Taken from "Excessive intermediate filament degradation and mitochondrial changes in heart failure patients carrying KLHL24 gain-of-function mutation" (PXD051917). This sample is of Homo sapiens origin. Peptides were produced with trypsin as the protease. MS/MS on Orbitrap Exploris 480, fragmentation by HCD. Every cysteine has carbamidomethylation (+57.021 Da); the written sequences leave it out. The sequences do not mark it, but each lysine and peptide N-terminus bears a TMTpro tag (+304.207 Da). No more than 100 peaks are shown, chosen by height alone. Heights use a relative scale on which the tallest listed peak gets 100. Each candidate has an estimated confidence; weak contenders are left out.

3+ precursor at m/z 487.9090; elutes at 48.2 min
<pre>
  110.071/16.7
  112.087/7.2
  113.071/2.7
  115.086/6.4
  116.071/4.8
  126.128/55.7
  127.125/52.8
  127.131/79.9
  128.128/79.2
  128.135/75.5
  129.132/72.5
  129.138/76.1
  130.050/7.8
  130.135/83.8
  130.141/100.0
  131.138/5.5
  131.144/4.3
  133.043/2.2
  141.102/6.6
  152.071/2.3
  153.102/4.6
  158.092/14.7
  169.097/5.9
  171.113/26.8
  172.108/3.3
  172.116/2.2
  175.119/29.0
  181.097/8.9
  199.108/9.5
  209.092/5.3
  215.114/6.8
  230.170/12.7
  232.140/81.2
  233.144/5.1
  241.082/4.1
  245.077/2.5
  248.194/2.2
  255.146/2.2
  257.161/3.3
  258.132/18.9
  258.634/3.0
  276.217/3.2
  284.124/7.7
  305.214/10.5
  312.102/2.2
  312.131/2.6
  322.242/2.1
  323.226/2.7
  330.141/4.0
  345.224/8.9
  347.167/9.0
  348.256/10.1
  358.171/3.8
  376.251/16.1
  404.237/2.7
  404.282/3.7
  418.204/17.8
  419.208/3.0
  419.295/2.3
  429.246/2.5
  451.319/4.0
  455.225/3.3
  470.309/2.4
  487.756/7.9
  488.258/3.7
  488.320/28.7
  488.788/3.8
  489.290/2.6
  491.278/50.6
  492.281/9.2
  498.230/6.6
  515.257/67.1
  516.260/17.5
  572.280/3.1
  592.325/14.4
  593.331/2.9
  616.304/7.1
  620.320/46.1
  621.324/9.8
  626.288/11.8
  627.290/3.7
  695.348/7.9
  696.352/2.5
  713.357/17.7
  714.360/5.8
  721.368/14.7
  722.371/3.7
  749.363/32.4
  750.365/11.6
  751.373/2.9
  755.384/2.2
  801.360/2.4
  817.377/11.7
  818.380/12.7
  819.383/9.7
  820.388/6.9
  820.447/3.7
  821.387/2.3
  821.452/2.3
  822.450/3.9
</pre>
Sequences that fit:
- ADEEPTPADGR - 0.99
Modified residues: only the fixed ones
Precursor mass error: -1.1 ppm
Explained intensity: 84%
Cleavages seen: 10 of 10
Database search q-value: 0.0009
Protein match: Uncharacterized protein KIAA1143 (KIAA1143, Q96AT1)
Observed mass: 1460.705 Da
Order not fixed by the main ion series: none
Interpreted peaks:
- 112.087: imm R-NH3
- 126.128: reporter ion
- 127.125: reporter ion
- 127.131: reporter ion
- 128.128: reporter ion
- 128.135: reporter ion
- 129.132: reporter ion
- 129.138: reporter ion
- 130.135: reporter ion
- 130.141: reporter ion
- 131.138: reporter ion
- 131.144: reporter ion
- 141.102: int. PA-CO
- 158.092: y1-NH3
- 169.097: int. PA
- 171.113: int. PT-CO
- 172.116: int. PT-CO isotope
- 175.119: y1
- 181.097: int. PT-H2O
- 199.108: int. PT
- 215.114: y2-NH3
- 232.140: y2
- 233.144: y2 isotope
- 245.077: int. DE
- 258.132: y5++
- 258.634: y5++ isotope
- 284.124: int. PAD
- 305.214: intact tag
- 330.141: y3-NH3
- 347.167: y3
- 348.256: a1
- 376.251: b1
- 418.204: y4
- 419.208: y4 isotope
- 491.278: b2
- 492.281: b2 isotope
- 498.230: y5-NH3
- 515.257: y5
- 516.260: y5 isotope
- 592.325: a3
- 593.331: a3 isotope
- 616.304: y6
- 620.320: b3
- 621.324: b3 isotope
- 695.348: y7-H2O
- 696.352: y7-H2O isotope
- 713.357: y7
- 714.360: y7 isotope
- 721.368: a4
- 722.371: a4 isotope
- 749.363: b4
- 750.365: b4 isotope
- 751.373: b4 2nd isotope